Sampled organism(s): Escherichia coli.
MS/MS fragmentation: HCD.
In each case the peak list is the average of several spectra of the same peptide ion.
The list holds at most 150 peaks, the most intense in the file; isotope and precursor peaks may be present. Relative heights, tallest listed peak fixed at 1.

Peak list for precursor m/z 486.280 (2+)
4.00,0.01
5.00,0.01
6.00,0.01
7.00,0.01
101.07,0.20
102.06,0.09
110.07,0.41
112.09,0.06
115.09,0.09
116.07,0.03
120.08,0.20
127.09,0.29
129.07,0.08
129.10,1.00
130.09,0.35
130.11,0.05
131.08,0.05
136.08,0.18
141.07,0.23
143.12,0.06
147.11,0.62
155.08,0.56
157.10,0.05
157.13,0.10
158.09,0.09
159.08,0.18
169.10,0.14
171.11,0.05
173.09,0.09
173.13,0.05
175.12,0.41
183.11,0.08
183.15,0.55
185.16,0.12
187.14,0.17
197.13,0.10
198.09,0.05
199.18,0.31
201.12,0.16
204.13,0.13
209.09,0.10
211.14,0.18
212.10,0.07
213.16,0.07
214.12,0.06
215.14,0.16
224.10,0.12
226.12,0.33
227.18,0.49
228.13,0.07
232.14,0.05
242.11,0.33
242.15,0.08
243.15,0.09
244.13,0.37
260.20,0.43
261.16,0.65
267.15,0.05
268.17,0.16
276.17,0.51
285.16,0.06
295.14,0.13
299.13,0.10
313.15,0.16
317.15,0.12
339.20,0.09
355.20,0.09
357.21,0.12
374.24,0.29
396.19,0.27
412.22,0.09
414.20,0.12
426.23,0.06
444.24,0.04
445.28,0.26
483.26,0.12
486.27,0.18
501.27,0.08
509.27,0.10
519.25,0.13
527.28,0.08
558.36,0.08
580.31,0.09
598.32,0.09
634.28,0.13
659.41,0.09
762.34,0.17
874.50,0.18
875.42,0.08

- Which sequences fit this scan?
  PGSATIALNK - 99%

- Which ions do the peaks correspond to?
  * 127.09 = a2
* 129.10 = y1-H2O
* 130.09 = y1-NH3
* 130.11 = y1-H2O M+1
* 147.11 = y1
* 155.08 = b2
* 214.12 = a3
* 224.10 = b3-H2O
* 242.11 = b3
* 243.15 = y2-H2O
* 244.13 = y2-NH3
* 261.16 = y2
* 285.16 = a4
* 295.14 = b4-H2O
* 313.15 = b4
* 317.15 = GSAT internal
* 357.21 = y3-NH3
* 374.24 = y3
* 396.19 = b5-H2O
* 414.20 = b5
* 445.28 = y4
* 486.27 = precursor^2+
* 509.27 = b6-H2O
* 527.28 = b6
* 558.36 = y5
* 580.31 = b7-H2O
* 598.32 = b7
* 659.41 = y6
* 874.50 = y9